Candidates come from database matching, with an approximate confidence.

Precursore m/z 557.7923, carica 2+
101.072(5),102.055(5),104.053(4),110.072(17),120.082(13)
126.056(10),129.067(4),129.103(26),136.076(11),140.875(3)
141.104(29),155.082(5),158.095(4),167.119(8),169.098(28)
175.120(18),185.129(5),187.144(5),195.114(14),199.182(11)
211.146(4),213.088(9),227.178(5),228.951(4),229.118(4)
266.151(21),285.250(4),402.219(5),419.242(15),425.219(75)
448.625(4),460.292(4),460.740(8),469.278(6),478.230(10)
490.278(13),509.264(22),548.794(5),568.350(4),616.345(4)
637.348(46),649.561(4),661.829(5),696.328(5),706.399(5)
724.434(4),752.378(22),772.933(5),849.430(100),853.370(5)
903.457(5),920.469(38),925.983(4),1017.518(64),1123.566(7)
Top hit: PPAPDFAPFR, probability 99%
Modifications: none
Error: +8.4 ppm
Organism: Acididesulfobacillus acetoxydans
Peptide ends: one end was not made by the enzyme
Order not fixed by the main ion series: P8-F9
Fragment ions:
120.082	imm F
141.104	int(PA-CO)
158.095	y1-NH3+
167.119	a2+
169.098	int(PA)
175.120	y1+
195.114	b2+
213.088	int(PD)
266.151	b3+
402.219	y3-NH3+
419.242	y3+
425.219	y7++
460.740	y8++
478.230	b5+
490.278	y4+
509.264	y9++
637.348	y5+
752.378	y6+
849.430	y7+
920.469	y8+
1017.518	y9+

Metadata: The origin of the sample is Acididesulfobacillus acetoxydans. Sample details: strain: DSM 29876; material: cells; medium: anoxic basal medium with glycerol and yeast extract; time: mid-exponential phase; treatment: nitrate as electron acceptor (20 mM nitrate). Proteins were digested with trypsin. Instrument: Orbitrap Exploris 480, HCD.